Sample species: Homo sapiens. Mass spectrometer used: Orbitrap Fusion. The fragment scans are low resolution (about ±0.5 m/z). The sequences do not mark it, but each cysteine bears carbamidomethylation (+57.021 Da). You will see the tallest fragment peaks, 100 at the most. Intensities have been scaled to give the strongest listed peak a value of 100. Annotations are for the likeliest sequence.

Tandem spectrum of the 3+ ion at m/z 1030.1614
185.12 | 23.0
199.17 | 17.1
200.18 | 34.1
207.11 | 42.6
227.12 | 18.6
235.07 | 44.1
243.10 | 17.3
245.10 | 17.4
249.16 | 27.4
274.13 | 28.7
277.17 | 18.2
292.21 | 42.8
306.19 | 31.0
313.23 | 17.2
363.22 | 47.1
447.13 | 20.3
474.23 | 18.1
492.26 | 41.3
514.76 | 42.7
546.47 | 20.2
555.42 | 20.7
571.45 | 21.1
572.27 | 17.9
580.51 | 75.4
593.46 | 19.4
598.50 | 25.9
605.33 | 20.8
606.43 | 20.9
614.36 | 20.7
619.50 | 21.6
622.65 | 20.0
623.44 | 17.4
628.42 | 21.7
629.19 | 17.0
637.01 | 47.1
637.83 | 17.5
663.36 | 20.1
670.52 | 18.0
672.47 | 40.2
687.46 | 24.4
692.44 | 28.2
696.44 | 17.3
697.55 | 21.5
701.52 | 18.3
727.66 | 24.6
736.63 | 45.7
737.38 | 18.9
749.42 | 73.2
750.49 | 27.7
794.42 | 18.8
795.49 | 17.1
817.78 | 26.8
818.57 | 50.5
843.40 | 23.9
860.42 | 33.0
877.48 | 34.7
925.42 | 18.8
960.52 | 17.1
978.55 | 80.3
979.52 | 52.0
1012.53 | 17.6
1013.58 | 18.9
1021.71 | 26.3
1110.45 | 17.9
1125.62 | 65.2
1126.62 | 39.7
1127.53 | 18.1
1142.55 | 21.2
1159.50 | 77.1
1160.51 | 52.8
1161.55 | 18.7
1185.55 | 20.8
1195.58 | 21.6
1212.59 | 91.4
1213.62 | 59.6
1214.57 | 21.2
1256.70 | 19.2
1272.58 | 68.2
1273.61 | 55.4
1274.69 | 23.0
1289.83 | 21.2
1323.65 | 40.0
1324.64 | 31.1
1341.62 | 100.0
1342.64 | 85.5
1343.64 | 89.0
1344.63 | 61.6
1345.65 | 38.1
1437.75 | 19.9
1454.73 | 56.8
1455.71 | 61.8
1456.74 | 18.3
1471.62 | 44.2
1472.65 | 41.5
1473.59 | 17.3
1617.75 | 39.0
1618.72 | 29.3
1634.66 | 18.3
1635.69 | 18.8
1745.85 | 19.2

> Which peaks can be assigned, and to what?
y2	292.21
y3	363.22
y4	492.26
y5	605.33
y6	692.44
y7	749.42
y8	877.48
y9	978.55
y10	1125.62
y11	1212.59
y12	1341.62
y13	1454.73
y14	1617.75
y15	1745.85
b2	235.07
b3	306.19
b8	843.40
b10(2+)	514.76
b11	1159.50
b11(2+)	580.51
b12	1272.58
b12(2+)	637.01
b13	1343.64
b13(2+)	672.47
b14	1471.62
b14(2+)	736.63
b15	1634.66
b15(2+)	817.78
y2-18	274.13
y9-18	960.52
y11-17	1195.58
y13-17	1437.75
b11-17	1142.55
a2	207.11
b5-17 or y4-18	474.23
y7 isotope	750.49
y9 isotope	979.52
y10 isotope	1126.62
b11 isotope	1160.51
y11 isotope	1213.62
b12 isotope	1273.61
y12 isotope	1342.64
b13 isotope	1344.63
y13 isotope	1455.71
b14 isotope	1472.65
y14 isotope	1618.72
b15 isotope	1635.69

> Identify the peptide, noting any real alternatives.
AYAANSHQGQMLAQYIESFTQGSIEAHK[Label:13C(6)15N(2)]
Confidence in the match: firm

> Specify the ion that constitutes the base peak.
The signal at m/z 1341.62 corresponds to y12, namely the last 12 residues (ESFTQGSIEAHK), charge 1+.

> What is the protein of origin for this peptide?
Dipeptidyl peptidase 3 (DPP3, Q9NY33), residues 267 to 294.